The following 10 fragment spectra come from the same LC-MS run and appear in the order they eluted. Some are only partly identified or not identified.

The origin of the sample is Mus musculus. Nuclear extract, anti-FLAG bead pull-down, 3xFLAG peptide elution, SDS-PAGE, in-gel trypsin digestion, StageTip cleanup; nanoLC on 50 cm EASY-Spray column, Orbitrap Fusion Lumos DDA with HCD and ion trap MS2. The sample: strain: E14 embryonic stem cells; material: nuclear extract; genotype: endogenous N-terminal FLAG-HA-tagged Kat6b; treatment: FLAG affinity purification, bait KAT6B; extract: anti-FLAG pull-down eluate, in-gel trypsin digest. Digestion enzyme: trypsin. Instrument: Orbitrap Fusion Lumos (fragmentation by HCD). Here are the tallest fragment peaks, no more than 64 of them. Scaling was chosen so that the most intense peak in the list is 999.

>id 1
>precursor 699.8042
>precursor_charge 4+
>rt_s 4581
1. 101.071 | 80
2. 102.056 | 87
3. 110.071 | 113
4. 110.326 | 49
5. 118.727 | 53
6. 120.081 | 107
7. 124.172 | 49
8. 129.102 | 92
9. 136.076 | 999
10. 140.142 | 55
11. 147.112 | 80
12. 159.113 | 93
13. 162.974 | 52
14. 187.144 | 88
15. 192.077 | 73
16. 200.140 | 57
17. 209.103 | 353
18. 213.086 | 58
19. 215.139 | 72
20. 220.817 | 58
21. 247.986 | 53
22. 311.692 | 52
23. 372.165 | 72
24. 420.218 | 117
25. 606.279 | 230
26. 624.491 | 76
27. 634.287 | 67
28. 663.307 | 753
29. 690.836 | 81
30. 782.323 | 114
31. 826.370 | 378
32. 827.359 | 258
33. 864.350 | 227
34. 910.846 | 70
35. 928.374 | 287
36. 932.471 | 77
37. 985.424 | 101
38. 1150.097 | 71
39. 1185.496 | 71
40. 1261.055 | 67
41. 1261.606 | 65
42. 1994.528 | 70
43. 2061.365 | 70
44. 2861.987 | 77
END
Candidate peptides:
* AHYGSSAYGLVHC(cam)C(cam)YEIYGGETSGR selected as M+2, probability 0.90
Modifications: carbamidomethylation on C13 and carbamidomethylation on C14 | Calculated mass: 2793.1911 Da | Neutral mass: 2795.188 Da (M+2 peak)
Peak labels: 420.218 y(4) | 606.279 y(6) | 663.307 y(7) | 826.370 y(8) | 634.287 y(16)^3 | 209.103 b(2) | 372.165 b(3) | 782.323 b(14)^2 | 928.374 b(16)^2 | 102.056 Imm-E | 110.071 Imm-H | 136.076 Imm-Y

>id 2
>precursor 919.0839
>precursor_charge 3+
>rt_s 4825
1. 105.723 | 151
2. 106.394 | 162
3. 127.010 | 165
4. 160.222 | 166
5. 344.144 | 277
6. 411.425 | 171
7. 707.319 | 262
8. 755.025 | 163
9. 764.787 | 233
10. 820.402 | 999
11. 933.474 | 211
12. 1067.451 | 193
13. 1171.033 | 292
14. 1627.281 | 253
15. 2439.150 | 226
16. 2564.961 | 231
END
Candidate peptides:
* LDDANDAGSRN(deam)STEC(cam)TLILTEGDSAK selected as M+1, probability 0.25
* LDDAN(deam)DAGSRNSTEC(cam)TLILTEGDSAK selected as M+1, probability 0.25
* LDDANDAGSRNSTEC(cam)TLILTEGDSAK selected as M+2, probability 0.05
Either deamidation, or the instrument picked a heavier isotope.
Neutral mass: 2754.230 Da (M+1 peak)
Peak labels, assuming the first: 707.319 y(7) | 820.402 y(8) | 933.474 y(9) | 344.144 b(3)

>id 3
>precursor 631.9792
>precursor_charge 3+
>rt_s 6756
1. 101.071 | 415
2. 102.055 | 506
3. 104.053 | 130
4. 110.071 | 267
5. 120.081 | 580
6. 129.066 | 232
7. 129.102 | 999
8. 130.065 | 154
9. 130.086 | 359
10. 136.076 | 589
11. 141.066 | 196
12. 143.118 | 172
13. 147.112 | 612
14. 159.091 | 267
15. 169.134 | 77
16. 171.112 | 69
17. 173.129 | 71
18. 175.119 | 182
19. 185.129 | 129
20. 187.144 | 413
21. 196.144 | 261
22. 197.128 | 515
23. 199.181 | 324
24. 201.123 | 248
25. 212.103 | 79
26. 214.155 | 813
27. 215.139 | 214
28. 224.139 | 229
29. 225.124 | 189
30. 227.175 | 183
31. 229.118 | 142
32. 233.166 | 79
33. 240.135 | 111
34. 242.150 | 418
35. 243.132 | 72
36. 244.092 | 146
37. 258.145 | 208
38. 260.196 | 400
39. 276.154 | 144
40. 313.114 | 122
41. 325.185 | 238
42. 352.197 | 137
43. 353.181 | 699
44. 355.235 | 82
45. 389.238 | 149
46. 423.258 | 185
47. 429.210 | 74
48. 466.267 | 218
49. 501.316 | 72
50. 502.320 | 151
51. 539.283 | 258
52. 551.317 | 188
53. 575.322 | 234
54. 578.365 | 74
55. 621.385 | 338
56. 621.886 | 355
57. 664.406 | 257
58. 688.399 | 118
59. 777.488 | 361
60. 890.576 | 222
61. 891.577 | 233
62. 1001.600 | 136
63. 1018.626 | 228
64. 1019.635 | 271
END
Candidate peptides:
* NPLFC(cam)GAENTTLWELK selected as M+1, probability 0.90
Modifications: carbamidomethylation on C5 | Calculated mass: 1891.9138 Da | Neutral mass: 1892.916 Da (M+1 peak)
Peak labels: 147.112 y(1) | 260.196 y(2) | 389.238 y(3) | 575.322 y(4) | 688.399 y(5) | 212.103 b(2) | 325.185 b(3) | 129.102 y(1)-H2O | 130.086 y(1)-NH3 | 102.055 Imm-E | 120.081 Imm-F | 159.091 Imm-W

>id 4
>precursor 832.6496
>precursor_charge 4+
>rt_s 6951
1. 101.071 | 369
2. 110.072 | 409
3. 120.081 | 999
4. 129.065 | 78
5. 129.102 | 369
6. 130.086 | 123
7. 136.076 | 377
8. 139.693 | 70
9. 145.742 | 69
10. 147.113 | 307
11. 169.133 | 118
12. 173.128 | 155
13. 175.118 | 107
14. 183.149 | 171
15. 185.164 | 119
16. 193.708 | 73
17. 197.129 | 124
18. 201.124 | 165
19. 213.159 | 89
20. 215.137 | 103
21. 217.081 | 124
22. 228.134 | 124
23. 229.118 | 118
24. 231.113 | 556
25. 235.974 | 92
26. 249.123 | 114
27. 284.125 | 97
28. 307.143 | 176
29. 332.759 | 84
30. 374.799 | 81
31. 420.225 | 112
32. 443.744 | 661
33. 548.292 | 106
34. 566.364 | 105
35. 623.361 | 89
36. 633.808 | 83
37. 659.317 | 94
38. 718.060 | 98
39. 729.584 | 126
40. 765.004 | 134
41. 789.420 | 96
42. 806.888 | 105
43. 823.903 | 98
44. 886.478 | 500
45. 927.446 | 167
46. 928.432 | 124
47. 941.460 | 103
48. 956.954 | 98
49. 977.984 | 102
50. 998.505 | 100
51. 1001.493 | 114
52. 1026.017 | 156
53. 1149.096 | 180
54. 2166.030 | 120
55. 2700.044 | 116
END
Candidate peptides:
* MAQDLKDIIEHLNM(ox)AGGPADTSDPLQQIC(cam)K selected as M+2, probability 0.65
* M(ox)AQDLKDIIEHLNMAGGPADTSDPLQQIC(cam)K selected as M+2, probability 0.20
The fragments leave the site open.
Neutral mass: 3326.569 Da (M+2 peak)
Peak labels, assuming the first: 147.113 y(1) | 307.143 y(2) | 420.225 y(3) | 548.292 y(4) | 789.420 y(6) | 886.478 y(7) | 443.744 y(7)^2 | 927.446 b(17)^2 | 129.102 y(1)-H2O | 130.086 y(1)-NH3 | 659.317 y(5)-NH3 | 284.125 internal-PAD | 101.071 Imm-Q | 110.072 Imm-H

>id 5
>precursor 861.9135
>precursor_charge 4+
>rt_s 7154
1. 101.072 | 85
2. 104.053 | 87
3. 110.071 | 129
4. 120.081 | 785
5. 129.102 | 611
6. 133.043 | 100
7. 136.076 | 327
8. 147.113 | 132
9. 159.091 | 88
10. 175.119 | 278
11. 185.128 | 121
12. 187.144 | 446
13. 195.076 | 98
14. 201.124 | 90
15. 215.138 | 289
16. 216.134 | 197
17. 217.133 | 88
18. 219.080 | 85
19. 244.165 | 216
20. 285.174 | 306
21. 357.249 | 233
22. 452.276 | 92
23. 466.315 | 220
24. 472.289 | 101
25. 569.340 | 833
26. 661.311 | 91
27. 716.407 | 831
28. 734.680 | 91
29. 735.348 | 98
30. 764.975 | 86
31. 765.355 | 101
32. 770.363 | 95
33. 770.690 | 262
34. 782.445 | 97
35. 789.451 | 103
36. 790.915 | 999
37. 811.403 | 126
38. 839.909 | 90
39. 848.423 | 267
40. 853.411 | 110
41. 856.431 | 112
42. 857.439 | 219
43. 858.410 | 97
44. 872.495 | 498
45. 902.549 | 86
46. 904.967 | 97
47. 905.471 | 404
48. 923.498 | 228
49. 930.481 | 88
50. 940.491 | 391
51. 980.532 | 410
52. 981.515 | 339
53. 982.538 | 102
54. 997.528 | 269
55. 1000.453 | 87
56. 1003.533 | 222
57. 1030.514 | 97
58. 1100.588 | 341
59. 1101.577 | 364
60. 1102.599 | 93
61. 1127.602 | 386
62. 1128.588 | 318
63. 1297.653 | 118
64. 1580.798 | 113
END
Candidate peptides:
* RVPLPPELVEQFGHMQC(cam)NC(cam)M(ox)MGVFPPISR selected as M+2, probability 0.50
* RVPLPPELVEQFGHM(ox)QC(cam)NC(cam)MMGVFPPISR selected as M+2, probability 0.30
The fragments leave the site open.
Neutral mass: 3443.625 Da (M+2 peak)
Peak labels, assuming the first: 175.119 y(1) | 472.289 y(4) | 569.340 y(5) | 285.174 y(5)^2 | 716.407 y(6) | 872.495 y(8) | 1003.533 y(9) | 466.315 b(4) | 789.451 b(7) | 902.549 b(8) | 120.081 b(2)-NH3^2 | 857.439 b(15)-NH3^2 | 101.072 Imm-Q | 104.053 Imm-M | 110.071 Imm-H | 133.043 Imm-C(cam)

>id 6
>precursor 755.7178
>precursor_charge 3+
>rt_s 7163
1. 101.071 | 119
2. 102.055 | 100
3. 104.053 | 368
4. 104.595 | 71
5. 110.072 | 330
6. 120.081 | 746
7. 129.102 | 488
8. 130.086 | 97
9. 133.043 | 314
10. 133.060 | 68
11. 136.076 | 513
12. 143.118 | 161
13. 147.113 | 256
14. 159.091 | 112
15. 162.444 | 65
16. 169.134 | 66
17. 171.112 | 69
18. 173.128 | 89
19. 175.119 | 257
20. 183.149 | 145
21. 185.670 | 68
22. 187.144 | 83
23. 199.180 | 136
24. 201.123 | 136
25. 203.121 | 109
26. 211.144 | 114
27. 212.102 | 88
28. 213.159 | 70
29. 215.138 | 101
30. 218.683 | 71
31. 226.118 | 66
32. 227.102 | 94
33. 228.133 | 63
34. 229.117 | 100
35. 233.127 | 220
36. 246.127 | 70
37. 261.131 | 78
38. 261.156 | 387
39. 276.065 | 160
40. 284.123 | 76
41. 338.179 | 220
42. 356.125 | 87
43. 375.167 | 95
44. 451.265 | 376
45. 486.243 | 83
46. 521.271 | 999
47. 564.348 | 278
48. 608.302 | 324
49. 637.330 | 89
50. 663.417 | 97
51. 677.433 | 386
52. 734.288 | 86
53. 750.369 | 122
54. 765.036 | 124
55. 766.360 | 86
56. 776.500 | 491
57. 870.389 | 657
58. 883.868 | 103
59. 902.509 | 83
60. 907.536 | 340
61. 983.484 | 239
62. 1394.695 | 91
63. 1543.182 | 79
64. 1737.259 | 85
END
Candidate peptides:
* ISHIIIVMVDC(cam)IDFSPYNK selected as M+1, probability 0.99
Modifications: carbamidomethylation on C11 | Calculated mass: 2263.1381 Da | Neutral mass: 2264.132 Da (M+1 peak)
Peak labels: 147.113 y(1) | 261.156 y(2) | 521.271 y(4) | 608.302 y(5) | 870.389 y(7) | 983.484 y(8) | 201.123 b(2) | 338.179 b(3) | 451.265 b(4) | 564.348 b(5) | 677.433 b(6) | 776.500 b(7) | 907.536 b(8) | 129.102 y(1)-H2O | 130.086 y(1)-NH3 | 173.128 a(2) | 213.159 internal-IV | 229.117 internal-ID | 276.065 internal-DC(cam) | 375.167 internal-PYN | 104.053 Imm-M | 110.072 Imm-H | 120.081 Imm-F | 133.043 Imm-C(cam) | 136.076 Imm-Y

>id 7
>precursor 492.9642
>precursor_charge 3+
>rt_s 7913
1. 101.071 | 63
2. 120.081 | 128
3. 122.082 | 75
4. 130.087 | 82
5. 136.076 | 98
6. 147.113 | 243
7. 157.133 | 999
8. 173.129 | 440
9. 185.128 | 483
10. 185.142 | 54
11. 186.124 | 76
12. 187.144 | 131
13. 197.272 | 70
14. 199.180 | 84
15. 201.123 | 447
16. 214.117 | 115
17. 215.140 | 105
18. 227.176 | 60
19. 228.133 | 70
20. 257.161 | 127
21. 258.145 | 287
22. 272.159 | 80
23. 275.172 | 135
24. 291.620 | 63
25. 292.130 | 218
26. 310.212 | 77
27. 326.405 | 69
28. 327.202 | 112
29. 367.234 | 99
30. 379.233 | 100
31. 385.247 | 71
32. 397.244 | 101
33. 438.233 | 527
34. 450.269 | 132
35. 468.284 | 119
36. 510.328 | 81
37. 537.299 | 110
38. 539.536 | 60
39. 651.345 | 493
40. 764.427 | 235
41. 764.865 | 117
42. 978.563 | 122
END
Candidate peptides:
* ALSLLTLLNVYQK selected as M+1, probability 0.99
Modifications: none | Calculated mass: 1474.8759 Da | Neutral mass: 1475.871 Da (M+1 peak)
Peak labels: 147.113 y(1) | 275.172 y(2) | 438.233 y(3) | 537.299 y(4) | 651.345 y(5) | 764.427 y(6) | 978.563 y(8) | 185.128 b(2) | 272.159 b(3) | 385.247 b(4) | 130.087 y(1)-NH3 | 257.161 y(2)-H2O | 258.145 y(2)-NH3 | 367.234 b(4)-H2O | 157.133 a(2) | 173.129 internal-LS-CO | 186.124 internal-NV-CO | 187.144 internal-LT-CO | 199.180 internal-LL-CO | 201.123 internal-LS | 214.117 internal-NV | 215.140 internal-LT | 227.176 internal-LL | 228.133 internal-LN | 292.130 internal-YQ | 327.202 internal-LNV | 101.071 Imm-Q | 136.076 Imm-Y

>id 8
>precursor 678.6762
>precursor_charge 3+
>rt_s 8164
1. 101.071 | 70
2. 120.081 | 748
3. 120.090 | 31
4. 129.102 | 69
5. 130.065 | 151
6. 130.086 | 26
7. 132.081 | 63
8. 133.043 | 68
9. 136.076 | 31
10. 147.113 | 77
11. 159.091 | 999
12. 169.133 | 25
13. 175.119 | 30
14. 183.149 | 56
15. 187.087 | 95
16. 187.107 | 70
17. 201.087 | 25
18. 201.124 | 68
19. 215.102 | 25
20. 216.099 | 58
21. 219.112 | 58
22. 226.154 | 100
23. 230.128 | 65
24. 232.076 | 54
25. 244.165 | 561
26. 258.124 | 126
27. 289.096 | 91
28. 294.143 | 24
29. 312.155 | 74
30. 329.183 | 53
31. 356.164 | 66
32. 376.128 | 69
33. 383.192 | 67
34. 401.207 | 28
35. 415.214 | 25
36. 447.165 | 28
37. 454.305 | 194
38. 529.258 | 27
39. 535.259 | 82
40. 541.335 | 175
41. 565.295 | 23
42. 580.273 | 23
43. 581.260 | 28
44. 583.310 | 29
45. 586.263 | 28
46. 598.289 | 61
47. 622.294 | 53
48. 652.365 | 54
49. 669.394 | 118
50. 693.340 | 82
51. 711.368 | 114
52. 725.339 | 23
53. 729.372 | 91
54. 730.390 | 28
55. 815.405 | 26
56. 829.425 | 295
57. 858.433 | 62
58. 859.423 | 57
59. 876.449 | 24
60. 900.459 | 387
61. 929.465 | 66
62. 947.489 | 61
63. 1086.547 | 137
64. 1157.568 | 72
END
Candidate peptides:
* QSLAESLFAWAC(cam)QSPLPK selected as M+1, probability 0.99
Modifications: carbamidomethylation on C12 | Calculated mass: 2032.0088 Da | Neutral mass: 2033.007 Da (M+1 peak)
Peak labels: 147.113 y(1) | 244.165 y(2) | 454.305 y(4) | 541.335 y(5) | 669.394 y(6) | 829.425 y(7) | 415.214 y(7)^2 | 900.459 y(8) | 1086.547 y(9) | 1157.568 y(10) | 216.099 b(2) | 329.183 b(3) | 529.258 b(5) | 729.372 b(7) | 876.449 b(8) | 947.489 b(9) | 129.102 y(1)-H2O | 130.086 y(1)-NH3 | 226.154 y(2)-H2O | 652.365 y(6)-NH3 | 535.259 y(9)-NH3^2 | 312.155 b(3)-NH3 | 383.192 b(4)-NH3 | 598.289 b(6)-H2O | 711.368 b(7)-H2O | 858.433 b(8)-H2O | 859.423 b(8)-NH3 | 929.465 b(9)-H2O | 101.071 a(1) | 201.087 internal-AE | 201.124 internal-SL | 219.112 internal-FA | 230.128 internal-AW-CO | 232.076 internal-AC(cam) | 258.124 internal-AW | 289.096 internal-C(cam)Q | 376.128 internal-C(cam)QS | 401.207 internal-SLAE | 447.165 internal-AC(cam)QS | 120.081 Imm-F | 133.043 Imm-C(cam) | 159.091 Imm-W

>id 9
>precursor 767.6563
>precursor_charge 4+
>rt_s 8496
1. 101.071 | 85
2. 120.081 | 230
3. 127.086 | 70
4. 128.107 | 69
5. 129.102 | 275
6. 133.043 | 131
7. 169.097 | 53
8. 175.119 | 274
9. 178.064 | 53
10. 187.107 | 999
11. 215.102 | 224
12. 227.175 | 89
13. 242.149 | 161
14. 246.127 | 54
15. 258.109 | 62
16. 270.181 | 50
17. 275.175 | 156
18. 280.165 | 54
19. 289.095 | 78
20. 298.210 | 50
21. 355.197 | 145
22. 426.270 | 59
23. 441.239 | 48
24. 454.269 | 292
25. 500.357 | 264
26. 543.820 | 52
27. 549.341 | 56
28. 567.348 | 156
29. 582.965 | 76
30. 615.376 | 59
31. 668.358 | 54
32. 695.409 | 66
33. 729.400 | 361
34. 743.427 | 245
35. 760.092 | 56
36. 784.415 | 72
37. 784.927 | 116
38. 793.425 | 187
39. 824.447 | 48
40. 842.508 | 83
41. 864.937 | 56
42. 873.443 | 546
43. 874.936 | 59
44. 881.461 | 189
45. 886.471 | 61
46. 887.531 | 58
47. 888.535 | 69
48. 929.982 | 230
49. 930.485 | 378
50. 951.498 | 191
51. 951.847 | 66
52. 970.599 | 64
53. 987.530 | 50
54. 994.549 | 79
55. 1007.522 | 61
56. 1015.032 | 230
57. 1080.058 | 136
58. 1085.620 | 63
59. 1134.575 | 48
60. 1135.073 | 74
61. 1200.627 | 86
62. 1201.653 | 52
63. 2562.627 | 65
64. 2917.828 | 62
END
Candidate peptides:
* DVPSLGVLQEGLLC(cam)QGDSLDKVQDLLVR selected as M+1, probability 0.70
* DVPSLGVLQ(deam)EGLLC(cam)QGDSLDKVQDLLVR, probability 0.15
Either deamidation, or the instrument picked a heavier isotope.
Neutral mass: 3066.596 Da (M+1 peak)
Peak labels, assuming the first: 175.119 y(1) | 500.357 y(4) | 615.376 y(5) | 743.427 y(6) | 842.508 y(7) | 970.599 y(8) | 1085.620 y(9) | 729.400 y(13)^2 | 793.425 y(14)^2 | 873.443 y(15)^2 | 929.982 y(16)^2 | 1015.032 y(18)^2 | 951.498 y(26)^3 | 215.102 b(2) | 668.358 b(7) | 784.415 y(14)-H2O^2 | 784.927 y(14)-NH3^2 | 864.937 y(15)-NH3^2 | 1134.575 y(20)-H2O^2 | 1135.073 y(20)-NH3^2 | 187.107 a(2) | 227.175 internal-LL | 242.149 internal-LQ | 258.109 internal-QE | 270.181 internal-LGV | 289.095 internal-C(cam)Q | 355.197 internal-PSLG | 567.348 internal-PSLGVL | 101.071 Imm-Q | 133.043 Imm-C(cam) | 930.485 y(16)^2 isotope

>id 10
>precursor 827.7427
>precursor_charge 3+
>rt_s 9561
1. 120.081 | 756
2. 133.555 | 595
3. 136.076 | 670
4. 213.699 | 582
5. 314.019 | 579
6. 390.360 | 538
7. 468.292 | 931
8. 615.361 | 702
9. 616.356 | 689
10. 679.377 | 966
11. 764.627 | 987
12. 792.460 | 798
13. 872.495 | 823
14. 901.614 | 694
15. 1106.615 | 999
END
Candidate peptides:
* QEELEAC(cam)C(cam)QLLSNILEVLYR selected as M+1, probability 0.60
Neutral mass: 2480.206 Da (M+1 peak)
Peak labels: 679.377 y(5) | 792.460 y(6) | 1106.615 y(9) | 136.076 Imm-Y